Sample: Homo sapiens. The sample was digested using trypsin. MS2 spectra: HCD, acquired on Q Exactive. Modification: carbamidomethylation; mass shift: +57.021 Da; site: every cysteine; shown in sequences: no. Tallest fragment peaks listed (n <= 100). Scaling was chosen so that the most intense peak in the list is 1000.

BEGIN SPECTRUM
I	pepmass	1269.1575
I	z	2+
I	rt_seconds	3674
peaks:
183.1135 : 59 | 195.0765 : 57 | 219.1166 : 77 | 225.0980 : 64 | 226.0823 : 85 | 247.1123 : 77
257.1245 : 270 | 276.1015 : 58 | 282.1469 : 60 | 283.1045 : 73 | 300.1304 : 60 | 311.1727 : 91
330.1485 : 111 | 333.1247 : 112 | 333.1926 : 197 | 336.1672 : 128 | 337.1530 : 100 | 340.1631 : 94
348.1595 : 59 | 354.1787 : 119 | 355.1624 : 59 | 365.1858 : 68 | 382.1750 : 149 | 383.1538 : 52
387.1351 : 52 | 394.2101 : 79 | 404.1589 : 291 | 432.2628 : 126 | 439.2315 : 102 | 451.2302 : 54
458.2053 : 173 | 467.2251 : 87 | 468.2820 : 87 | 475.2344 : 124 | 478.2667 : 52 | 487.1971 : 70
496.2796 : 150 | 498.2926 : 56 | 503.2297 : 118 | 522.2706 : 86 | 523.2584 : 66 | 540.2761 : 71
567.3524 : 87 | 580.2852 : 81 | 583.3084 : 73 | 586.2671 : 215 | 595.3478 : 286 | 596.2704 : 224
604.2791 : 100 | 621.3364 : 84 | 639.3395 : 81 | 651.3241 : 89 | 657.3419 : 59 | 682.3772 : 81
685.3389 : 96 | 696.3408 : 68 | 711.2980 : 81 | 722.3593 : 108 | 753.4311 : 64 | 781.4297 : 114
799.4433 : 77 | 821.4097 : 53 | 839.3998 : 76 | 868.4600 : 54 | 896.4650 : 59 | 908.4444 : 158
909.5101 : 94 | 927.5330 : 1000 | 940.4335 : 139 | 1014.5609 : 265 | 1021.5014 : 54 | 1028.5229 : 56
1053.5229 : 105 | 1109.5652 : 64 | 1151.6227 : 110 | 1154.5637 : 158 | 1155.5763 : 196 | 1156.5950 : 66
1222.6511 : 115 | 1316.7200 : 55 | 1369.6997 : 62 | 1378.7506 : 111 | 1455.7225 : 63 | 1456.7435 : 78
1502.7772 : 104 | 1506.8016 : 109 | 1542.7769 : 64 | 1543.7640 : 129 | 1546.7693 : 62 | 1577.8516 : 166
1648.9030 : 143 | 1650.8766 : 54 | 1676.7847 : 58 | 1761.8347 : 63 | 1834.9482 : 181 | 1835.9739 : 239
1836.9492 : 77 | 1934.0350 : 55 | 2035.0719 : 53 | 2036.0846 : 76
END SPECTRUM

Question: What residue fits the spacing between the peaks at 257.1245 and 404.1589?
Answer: The observed gap, 147.0344, agrees with the residue mass of methionine (M) with oxidation, 147.0354.

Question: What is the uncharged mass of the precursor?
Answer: 2536.300 Da, calculated as (m/z − 1.00728) × 2.

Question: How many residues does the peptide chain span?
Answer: Residues: 25.

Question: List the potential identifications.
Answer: AGQM(ox)VTVWAAGAGVAHSPPSTLVWK (99%)

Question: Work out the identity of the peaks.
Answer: 927.5330 = y(8), 404.1589 = b(4), 595.3478 = PPSTLV internal, 257.1245 = b(3), 1014.5609 = y(9), 586.2671 = b(6)-H2O, 333.1926 = y(2), 1834.9482 = y(18), 1577.8516 = y(16), 496.2796 = PPSTL internal, 1648.9030 = y(17), 432.2628 = y(3), 475.2344 = a(5), 503.2297 = b(5), 1222.6511 = y(11), 333.1247 = GQM(ox) internal, 1378.7506 = y(13), 330.1485 = M(ox)VT-H2O internal, 1151.6227 = y(10), 1506.8016 = y(15), 1053.5229 = b(22)++, 439.2315 = b(5)-CH4SO, 604.2791 = b(6), 685.3389 = b(7)-H2O, 340.1631 = b(4)-CH4SO, 909.5101 = y(8)-H2O, 2036.0846 = y(20) isotope, 540.2761 = b(6)-CH4SO, 1546.7693 = b(17)-CH4SO, 282.1469 = SPP internal, 896.4650 = b(9)-CH4SO, 348.1595 = M(ox)VT internal, 498.2926 = PSTLV internal, 1934.0350 = y(19), 2035.0719 = y(20), 387.1351 = b(4)-NH3

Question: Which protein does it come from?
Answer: Lamin-B2 (LMNB2, Q03252), residues 525 to 549.